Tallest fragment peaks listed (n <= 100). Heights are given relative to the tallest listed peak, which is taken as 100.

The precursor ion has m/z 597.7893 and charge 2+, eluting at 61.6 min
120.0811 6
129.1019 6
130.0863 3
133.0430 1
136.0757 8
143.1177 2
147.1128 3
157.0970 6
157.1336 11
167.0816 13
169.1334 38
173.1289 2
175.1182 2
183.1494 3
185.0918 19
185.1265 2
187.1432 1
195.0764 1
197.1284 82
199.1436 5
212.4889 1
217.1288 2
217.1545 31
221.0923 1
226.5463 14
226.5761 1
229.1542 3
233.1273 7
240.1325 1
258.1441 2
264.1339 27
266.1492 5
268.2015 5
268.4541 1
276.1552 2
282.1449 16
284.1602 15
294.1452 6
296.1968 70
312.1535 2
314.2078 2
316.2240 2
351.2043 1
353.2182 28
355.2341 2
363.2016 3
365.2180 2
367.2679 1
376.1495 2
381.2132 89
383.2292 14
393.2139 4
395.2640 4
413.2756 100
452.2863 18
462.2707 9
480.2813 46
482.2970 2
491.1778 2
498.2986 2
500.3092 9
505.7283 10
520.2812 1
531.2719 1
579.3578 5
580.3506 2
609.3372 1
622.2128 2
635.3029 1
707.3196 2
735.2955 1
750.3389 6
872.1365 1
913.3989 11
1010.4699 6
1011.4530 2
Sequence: AIPYDDMLEK [90%]
Precursor mass error: +0.2 ppm | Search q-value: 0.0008 | Species: Fervidobacterium changbaicum | Precursor neutral mass: 1193.564 Da | Termini: one end was not made by the enzyme | Order not fixed by the main ion series: A1-I2, M7-L8
Fragment assignments:
* 157.1336 = a2
* 913.3989 = y7
* 505.7283 = y8^2
* 136.0757 = imm(Y)
* 129.1019 = y1-H2O
* 750.3389 = y6
* 147.1128 = y1
* 130.0863 = y1-NH3
* 258.1441 = y2-H2O
* 276.1552 = y2
* 185.1265 = b2
* 635.3029 = y5
* 520.2812 = y4

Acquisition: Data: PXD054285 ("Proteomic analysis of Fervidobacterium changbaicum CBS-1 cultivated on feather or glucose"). Sample source (organism): Fervidobacterium changbaicum. Protein digestion was performed with trypsin. Data were collected on Orbitrap Exploris 480.